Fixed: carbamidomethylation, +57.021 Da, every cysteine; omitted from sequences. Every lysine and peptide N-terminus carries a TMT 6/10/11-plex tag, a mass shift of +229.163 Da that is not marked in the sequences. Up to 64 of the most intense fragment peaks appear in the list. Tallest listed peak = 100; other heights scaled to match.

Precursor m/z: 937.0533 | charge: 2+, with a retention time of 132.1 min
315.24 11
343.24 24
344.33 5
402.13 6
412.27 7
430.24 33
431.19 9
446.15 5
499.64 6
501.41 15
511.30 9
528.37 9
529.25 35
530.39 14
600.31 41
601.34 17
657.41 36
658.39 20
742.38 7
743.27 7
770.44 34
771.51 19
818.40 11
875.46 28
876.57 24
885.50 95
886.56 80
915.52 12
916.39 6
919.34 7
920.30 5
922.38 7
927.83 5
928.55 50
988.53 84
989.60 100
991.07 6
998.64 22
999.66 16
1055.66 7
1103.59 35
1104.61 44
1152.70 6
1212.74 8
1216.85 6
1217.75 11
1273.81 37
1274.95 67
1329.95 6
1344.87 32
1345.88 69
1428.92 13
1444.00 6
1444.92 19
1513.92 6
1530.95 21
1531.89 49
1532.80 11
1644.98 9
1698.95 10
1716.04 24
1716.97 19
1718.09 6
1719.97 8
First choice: LSVAGIDIGSSVVTVAR
Conf.: 0.99
Modifications: only the fixed ones | Monoisotopic mass: 1872.0883 Da | Cleavages seen: 11 of 16 | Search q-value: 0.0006 | Protein: Hypoxia up-regulated protein 1 (PAPYR_1674, A0ABQ8UYX5) | Position in protein: 18-34 | Organism: Paratrimastix pyriformis | Residues the ladder does not order: S10-V13, T14-A16
Labelled peaks: 315.24 -> a1+, 343.24 -> b1+, 402.13 -> a2+, 412.27 -> b2-H2O+, 430.24 -> b2+, 431.19 -> b2+ iso1, 446.15 -> y4+, 501.41 -> a3+, 511.30 -> b3-H2O+, 528.37 -> y5-NH3+, 529.25 -> b3+, 530.39 -> b3+ iso1, 600.31 -> b4+, 601.34 -> b4+ iso1, 657.41 -> b5+, 658.39 -> b5+ iso1, 742.38 -> a6+, 770.44 -> b6+, 771.51 -> b6+ iso1, 818.40 -> y8+, 875.46 -> y9+, 885.50 -> b7+, 988.53 -> y10+, 998.64 -> b8+, 999.66 -> b8+ iso1, 1055.66 -> b9+, 1103.59 -> y11+, 1216.85 -> y12+, 1273.81 -> y13+, 1344.87 -> y14+, 1513.92 -> y16-NH3+, 1530.95 -> y16+, 1698.95 -> b16+

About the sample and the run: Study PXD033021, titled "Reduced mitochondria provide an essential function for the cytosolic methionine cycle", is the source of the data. Taxonomy: Paratrimastix pyriformis. The sample: material: cells; tmt channels: differential centrifugation subcellular fractions (LOPIT). The proteins were cleaved with trypsin. For these measurements the instrument was Orbitrap Fusion and fragmentation was done by CID. Fragment tolerance: 0.5 m/z.